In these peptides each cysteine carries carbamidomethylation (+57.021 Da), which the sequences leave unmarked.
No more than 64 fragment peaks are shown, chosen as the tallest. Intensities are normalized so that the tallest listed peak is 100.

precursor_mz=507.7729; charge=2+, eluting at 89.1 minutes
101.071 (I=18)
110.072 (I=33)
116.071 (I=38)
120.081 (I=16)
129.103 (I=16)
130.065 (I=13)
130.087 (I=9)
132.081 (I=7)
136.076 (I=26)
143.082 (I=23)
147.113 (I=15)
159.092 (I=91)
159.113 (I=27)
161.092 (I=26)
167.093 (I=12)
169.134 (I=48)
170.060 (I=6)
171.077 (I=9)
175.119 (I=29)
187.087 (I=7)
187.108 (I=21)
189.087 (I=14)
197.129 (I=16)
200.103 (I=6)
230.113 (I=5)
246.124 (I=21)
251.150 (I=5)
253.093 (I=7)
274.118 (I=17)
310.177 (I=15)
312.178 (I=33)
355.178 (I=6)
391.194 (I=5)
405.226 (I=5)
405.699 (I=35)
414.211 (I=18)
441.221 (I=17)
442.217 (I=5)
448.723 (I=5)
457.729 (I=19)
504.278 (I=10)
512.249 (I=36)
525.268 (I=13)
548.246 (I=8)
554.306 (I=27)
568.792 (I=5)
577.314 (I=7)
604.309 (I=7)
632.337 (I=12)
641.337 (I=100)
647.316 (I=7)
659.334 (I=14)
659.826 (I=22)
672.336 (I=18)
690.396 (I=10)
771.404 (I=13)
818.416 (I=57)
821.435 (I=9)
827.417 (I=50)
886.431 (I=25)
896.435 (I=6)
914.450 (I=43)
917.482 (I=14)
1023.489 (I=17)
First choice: PVWQLSER - 0.95
Modifications: none; Elemental formula: C46H71N13O13; Taxon: Gallus gallus; Observed mass: 1013.531 Da; Order not fixed by the main ion series: S6-E7
Marked peaks: imm. Q 101.071, imm. W 159.092, a2 169.134, y1 175.119, b2 197.129, y3 391.194, VWQ internal 414.211, y4 504.278, y5 632.337, y6 818.416, y7 917.482

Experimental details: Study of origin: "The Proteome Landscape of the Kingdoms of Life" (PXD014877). Experimental condition: organism: Gallus gallus; fraction: high-pH fraction 7. Proteins were subjected to digestion with trypsin. Mass spectrometer: Q Exactive. Fragmentation method: HCD.